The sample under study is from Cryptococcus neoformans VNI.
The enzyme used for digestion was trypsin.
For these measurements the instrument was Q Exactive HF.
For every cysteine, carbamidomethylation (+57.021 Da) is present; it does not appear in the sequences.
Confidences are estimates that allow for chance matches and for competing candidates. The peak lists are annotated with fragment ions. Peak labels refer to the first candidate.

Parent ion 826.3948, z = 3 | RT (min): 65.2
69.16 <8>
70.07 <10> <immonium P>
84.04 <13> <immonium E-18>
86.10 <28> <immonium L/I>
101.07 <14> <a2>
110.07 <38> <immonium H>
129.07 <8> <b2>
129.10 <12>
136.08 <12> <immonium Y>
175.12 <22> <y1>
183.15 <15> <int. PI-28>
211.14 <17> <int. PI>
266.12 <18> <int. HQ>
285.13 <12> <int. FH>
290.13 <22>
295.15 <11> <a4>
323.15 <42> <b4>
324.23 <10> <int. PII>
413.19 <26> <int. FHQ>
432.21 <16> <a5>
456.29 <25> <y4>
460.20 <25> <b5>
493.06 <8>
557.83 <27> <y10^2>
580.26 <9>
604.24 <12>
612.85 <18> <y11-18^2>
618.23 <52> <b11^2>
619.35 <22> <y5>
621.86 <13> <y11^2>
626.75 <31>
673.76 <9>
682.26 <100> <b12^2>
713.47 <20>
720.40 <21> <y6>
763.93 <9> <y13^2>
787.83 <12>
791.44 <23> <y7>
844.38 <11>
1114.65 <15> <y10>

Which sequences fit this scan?
AGGHHSCEDFHQPIIATYPAIR, very strong, 99%

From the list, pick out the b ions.
b2, b4, b5, b11 and b12.